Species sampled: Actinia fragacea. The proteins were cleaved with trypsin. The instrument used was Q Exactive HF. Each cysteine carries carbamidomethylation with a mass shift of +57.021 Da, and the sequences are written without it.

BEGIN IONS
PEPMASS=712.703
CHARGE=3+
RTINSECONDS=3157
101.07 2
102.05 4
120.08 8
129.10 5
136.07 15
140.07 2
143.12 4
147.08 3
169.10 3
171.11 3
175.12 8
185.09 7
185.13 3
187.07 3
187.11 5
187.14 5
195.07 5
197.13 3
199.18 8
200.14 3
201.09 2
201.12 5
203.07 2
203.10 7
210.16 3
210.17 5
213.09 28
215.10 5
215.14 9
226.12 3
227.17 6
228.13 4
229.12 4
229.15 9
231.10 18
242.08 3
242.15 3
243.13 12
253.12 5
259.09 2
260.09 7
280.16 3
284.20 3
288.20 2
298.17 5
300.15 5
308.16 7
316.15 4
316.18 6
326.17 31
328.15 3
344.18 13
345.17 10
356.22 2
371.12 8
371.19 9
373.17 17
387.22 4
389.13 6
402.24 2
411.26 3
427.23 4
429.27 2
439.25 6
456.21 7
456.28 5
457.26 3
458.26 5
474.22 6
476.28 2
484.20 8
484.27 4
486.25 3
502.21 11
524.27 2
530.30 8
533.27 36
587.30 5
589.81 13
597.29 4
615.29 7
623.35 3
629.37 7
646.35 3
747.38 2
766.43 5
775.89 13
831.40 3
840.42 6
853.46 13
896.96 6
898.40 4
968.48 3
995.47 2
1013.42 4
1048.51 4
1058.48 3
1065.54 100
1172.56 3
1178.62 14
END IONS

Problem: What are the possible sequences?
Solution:
  ETILEGSDILPDSHVQNLR (confident, 99%)

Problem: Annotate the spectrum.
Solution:
101.07: immonium Q
102.05: a1
175.12: y1
187.07: EG internal
187.14: TI-CO internal
197.13: TI-H2O internal
199.18: IL-CO internal
200.14: VQ-CO internal
201.12: DI-CO internal
203.07: SD internal
203.10: a2
213.09: b2-H2O
215.14: TI internal
227.17: IL internal
228.13: VQ internal
229.12: DI internal
231.10: b2
242.08: GSD-H2O internal
243.13: LE internal
260.09: GSD internal
288.20: y2
300.15: LEG internal
316.15: SDI internal
316.18: a3
326.17: b3-H2O
344.18: b3
356.22: ILE internal
373.17: GSDI internal
389.13: EGSD internal
402.24: y3
427.23: y7^2+
429.27: a4
439.25: b4-H2O
457.26: b4
524.27: y9-H2O^2+
530.30: y4
533.27: y9^2+
589.81: y10^2+
629.37: y5
646.35: y11^2+
747.38: y13^2+
766.43: y6
775.89: y14^2+
831.40: y15-H2O^2+
840.42: y15^2+
853.46: y7
896.96: y16^2+
968.48: y8
1048.51: y9-NH3
1065.54: y9
1178.62: y10

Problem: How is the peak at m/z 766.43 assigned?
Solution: The peak at m/z 766.43 comes from y6, that is, the last 6 residues (HVQNLR), charge 1+.

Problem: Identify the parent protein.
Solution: gamma-glutamylcyclotransferase (LOC116287196, A0A6P8H2P5, Actinia tenebrosa), residues 129 to 147.

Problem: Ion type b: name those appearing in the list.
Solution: b2, b3 and b4.